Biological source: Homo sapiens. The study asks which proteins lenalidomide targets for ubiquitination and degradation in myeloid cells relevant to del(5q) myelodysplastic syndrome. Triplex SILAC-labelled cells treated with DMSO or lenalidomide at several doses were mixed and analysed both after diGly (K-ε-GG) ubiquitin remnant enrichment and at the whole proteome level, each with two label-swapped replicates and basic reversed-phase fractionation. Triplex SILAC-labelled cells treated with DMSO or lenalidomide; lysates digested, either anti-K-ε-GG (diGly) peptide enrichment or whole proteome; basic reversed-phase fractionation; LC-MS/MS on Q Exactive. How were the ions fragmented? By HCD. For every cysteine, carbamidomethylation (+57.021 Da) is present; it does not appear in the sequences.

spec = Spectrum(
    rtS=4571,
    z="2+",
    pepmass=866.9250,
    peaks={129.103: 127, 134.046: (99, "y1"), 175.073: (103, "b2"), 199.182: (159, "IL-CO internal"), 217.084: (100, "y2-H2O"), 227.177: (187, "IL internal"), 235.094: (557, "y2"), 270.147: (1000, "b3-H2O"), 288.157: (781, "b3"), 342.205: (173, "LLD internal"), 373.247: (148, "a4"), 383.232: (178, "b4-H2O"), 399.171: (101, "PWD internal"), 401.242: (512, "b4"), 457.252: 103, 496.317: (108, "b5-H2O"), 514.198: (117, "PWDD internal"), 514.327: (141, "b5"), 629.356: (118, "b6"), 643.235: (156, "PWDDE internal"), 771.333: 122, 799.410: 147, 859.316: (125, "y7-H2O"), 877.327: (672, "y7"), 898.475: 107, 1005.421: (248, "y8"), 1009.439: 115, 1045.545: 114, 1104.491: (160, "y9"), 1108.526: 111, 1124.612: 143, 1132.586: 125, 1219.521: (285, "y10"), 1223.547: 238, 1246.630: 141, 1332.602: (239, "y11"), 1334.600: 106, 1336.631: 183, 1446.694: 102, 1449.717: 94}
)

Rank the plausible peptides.
SSILLDVKPWDDETD
Certainty: 99%

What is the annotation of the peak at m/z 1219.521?
The peak at m/z 1219.521 belongs to y10, i.e. the last 10 residues (DVKPWDDETD), charge 1+.

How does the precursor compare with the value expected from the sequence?
The error is +8.7 ppm relative to the theoretical m/z of 866.9174.